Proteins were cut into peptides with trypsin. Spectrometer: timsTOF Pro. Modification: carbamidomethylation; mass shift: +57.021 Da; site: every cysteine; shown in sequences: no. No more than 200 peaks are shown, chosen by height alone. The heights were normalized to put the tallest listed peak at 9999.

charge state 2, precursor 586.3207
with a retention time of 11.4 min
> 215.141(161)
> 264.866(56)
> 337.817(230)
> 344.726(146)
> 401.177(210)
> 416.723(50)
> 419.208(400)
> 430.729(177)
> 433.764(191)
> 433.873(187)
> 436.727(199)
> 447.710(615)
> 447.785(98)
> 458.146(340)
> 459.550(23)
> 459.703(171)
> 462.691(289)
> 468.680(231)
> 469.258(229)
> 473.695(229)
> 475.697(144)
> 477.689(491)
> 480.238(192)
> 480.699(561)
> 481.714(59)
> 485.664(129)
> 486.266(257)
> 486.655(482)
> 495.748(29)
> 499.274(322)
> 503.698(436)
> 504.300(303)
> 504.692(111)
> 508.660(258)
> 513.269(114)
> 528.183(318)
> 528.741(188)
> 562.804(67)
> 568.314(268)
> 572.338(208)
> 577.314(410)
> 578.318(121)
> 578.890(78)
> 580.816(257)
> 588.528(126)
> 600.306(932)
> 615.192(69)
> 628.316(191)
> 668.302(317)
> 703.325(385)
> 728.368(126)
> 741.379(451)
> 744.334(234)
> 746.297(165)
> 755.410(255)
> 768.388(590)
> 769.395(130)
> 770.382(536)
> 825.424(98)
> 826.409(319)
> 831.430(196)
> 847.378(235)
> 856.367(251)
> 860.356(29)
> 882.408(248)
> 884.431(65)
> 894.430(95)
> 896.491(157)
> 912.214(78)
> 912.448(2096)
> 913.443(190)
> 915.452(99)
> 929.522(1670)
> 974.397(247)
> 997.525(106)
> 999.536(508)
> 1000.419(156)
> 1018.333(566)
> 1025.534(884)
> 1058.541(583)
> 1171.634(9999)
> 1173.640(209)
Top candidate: IESRNPAGSIK
Match probability: 0.99
Modifications: none; Chemical formula: C49H86N16O17; Monoisotopic mass: 1170.6357 Da; Intensity explained: 54%; Cleavages seen: 8 of 10; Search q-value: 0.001; Measured neutral mass: 1170.627 Da; Order not fixed by the main ion series: S3-R4, P6-A7
Peaks accounted for: 572.338 y6 | 929.522 y9 | 1058.541 y10 | 486.266 b4 | 600.306 b5 | 768.388 b7 | 825.424 b8 | 912.448 b9 | 1025.534 b10 | 513.269 b10^2+ | 894.430 b9-18 | 215.141 a2 | 577.314 p-18^2+ | 1171.634 p | 769.395 b7 isotope